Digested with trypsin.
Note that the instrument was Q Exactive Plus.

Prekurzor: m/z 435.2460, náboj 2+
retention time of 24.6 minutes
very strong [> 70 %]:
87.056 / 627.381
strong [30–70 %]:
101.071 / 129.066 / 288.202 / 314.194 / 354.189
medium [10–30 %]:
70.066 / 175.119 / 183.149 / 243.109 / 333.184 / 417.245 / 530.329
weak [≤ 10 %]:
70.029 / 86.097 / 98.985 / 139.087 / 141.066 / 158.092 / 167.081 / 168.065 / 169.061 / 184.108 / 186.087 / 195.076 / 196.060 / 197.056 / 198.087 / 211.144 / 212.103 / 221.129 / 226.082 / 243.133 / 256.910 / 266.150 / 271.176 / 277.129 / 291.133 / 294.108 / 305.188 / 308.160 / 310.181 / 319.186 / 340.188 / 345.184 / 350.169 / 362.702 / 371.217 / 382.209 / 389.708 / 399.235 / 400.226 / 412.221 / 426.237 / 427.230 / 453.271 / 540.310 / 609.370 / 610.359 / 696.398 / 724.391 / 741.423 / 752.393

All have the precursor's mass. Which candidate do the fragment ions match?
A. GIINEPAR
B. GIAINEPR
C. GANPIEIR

The answer is GANPIEIR, option C. Ion types: b and y; matched: 1 for A, 1 for B and 10 for C.

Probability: 99%
Ions assigned: 175.119: y1, 288.202: y2, 417.245: y3, 530.329: y4, 627.381: y5, 314.194: y5²⁺, 741.423: y6, 371.217: y6²⁺, 129.066: b2, 243.109: b3, 158.092: y1-NH3, 271.176: y2-NH3, 399.235: y3-H2O, 609.370: y5-H2O, 610.359: y5-NH3, 305.188: y5-H2O²⁺, 724.391: y6-NH3, 362.702: y6-NH3²⁺, 226.082: b3-NH3, 101.071: a2, 426.237: precursor-H2O²⁺, 183.149: PI-CO internal, 184.108: NP-CO internal, 186.087: AN internal, 211.144: PI internal, 212.103: NP internal, 243.133: IE internal, 340.188: PIE internal, 453.271: PIEI internal, 70.066: immonium P, 86.097: immonium L/I, 87.056: immonium N